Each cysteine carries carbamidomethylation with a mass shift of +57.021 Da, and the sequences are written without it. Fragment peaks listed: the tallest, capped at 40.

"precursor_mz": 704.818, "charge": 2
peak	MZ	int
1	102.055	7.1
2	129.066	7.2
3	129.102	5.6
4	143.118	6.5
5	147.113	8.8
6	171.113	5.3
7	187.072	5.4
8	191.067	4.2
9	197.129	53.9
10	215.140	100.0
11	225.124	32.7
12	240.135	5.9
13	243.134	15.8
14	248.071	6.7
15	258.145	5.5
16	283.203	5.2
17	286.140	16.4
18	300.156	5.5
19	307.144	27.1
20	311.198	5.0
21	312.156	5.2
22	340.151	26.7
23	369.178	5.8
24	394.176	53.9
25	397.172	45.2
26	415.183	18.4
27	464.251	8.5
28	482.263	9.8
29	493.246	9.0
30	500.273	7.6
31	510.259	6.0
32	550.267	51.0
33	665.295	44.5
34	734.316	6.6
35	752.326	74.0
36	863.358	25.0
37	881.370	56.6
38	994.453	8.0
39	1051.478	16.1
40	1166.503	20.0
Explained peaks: 215.140 (a2) | 752.326 (y7) | 881.370 (y8) | 394.176 (y3) | 550.267 (y5) | 397.172 (b4-18) | 665.295 (y6) | 225.124 (b2-18) | 307.144 (y2) | 340.151 (b3-18) | 863.358 (y8-18) | 1166.503 (y11) | 415.183 (b4) | 286.140 (IDG internal) | 1051.478 (y10) | 243.134 (b2) | 493.246 (y4) | 147.113 (y1) | 994.453 (y9) | 102.055 (a1) | 248.071 (SC internal) | 734.316 (y7-18) | 143.118 (GL-28 internal) | 510.259 (b5-18) | 129.102 (y1-18) | 300.156 (GLE internal) | 171.113 (GL internal)
Candidates, best first:
- EIDGLESN[Deamidated]GVSCK (confidence 99%)
PTMs: deamidation on N8
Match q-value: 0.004
Taxon: Arabidopsis thaliana
Observed mass: 1407.621 Da

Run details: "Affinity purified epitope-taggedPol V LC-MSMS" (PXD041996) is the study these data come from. The sample derives from Arabidopsis thaliana. Anti-FLAG affinity purification of Pol V from T87 cells, anion exchange, filter-aided urea/IAA processing, trypsin digestion; C18 nanoLC 60 min gradient, Q Exactive data-dependent top 10 HCD. Proteolytic enzyme: trypsin. Instrument and fragmentation method: Q Exactive, HCD.